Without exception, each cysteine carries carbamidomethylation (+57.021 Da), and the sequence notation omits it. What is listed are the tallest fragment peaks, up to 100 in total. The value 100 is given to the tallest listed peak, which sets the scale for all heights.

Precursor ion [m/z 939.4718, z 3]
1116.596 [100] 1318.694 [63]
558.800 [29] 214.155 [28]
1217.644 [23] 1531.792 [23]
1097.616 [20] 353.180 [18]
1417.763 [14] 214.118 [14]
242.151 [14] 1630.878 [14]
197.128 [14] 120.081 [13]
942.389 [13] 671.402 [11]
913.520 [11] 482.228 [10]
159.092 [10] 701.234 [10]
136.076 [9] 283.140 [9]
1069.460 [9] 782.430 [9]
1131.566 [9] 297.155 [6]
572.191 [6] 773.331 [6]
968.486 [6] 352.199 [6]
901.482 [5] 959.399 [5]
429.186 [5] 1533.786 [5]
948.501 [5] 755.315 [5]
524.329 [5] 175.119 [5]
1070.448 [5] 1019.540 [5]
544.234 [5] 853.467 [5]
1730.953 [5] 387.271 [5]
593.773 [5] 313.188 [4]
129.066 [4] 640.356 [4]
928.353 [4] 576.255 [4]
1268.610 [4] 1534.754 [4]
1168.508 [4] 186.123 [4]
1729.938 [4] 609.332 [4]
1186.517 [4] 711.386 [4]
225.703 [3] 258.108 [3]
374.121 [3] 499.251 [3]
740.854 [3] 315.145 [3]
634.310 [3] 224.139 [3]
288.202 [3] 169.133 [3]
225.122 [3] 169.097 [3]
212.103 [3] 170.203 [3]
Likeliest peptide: QIQECNWQVVNVTTPANYFHVLR 99%
PTMs: only the fixed ones | Chemical formula: C126H190N36O36S | Precursor error: +2.5 ppm | Backbone bonds with an ion: 18 of 22 | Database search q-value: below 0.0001 | Protein match: 2-oxoglutarate dehydrogenase, mitochondrial (LOC101259749, A0A3Q7HH10) | Protein positions: 631-653 | Stretches of unproven order: Q1-I2, Q3-E4, C5-N6, N17-Y18
What each peak is: 1116.596 (y9), 1318.694 (y11), 558.800 (y9^2), 214.155 (a2), 1217.644 (y10), 1531.792 (y13), 353.180 (b3-NH3), 1417.763 (y12), 214.118 (int(VN)), 242.151 (b2), 1630.878 (y14), 120.081 (F immonium), 942.389 (b7-NH3), 671.402 (y5), 482.228 (b4-NH3), 159.092 (W immonium), 136.076 (Y immonium), 283.140 (int(PAN)), 1069.460 (b8-H2O), 773.331 (b6), 352.199 (b3-H2O), 959.399 (b7), 429.186 (int(NWQ)), 948.501 (y7), 755.315 (b6-H2O), 524.329 (y4), 175.119 (y1), 1070.448 (b8-NH3), 1019.540 (y8), 1730.953 (y15 M+1), 387.271 (y3), 313.188 (int(VVN)), 1168.508 (b9-H2O), 186.123 (int(VN-CO)), 1729.938 (y15), 609.332 (y10^2), 1186.517 (b9), 258.108 (int(QE)), 499.251 (b4), 315.145 (int(WQ)), 224.139 (b2-H2O), 288.202 (y2), 225.122 (b2-NH3), 169.097 (int(PA))

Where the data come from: The material is from Solanum lycopersicum. Sample details: strain: Micro-Tom; material: stamens from 10 mm floral buds. Enzymatic digestion was performed using trypsin. Instrument of acquisition: Q Exactive.